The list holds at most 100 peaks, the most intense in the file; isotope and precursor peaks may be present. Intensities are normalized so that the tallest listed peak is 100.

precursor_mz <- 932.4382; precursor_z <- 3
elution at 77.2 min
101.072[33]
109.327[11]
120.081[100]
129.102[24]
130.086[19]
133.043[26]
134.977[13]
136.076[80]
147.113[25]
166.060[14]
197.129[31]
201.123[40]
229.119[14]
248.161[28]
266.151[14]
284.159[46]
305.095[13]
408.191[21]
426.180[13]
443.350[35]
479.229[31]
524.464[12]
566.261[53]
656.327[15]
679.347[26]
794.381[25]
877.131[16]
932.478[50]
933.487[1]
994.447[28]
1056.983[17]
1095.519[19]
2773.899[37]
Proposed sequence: LTSIEWGAFYDC(+57.02)SGLTSIDLSAC(+57.02)TK 90%
PTMs: carbamidomethylation on C12 and carbamidomethylation on C23
Chemical formula: C122H187N29O42S2
Calculated mass: 2794.2830 Da
Precursor error: +3.5 ppm
Bond coverage: 7 of 24
Observed mass: 2794.293 Da
Residues the ladder does not order: L1-I18
Fragment matches: y1 at 147.113; y2 at 248.161; y3 at 408.191; y4 at 479.229; y5 at 566.261; y6 at 679.347; y7 at 794.381; y1-H2O at 129.102; y1-NH3 at 130.086; b2-H2O at 197.129; b3-H2O at 284.159; internal-SI at 201.123; internal-ID at 229.119; internal-C(+57.02)SG at 305.095; imm F at 120.081; imm C(cam) at 133.043; imm Y at 136.076

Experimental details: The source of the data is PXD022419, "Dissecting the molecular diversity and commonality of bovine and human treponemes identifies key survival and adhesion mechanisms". The sample: material: cell pellet. The protease used was trypsin. The mass spectrometer used for acquisition was Q Exactive.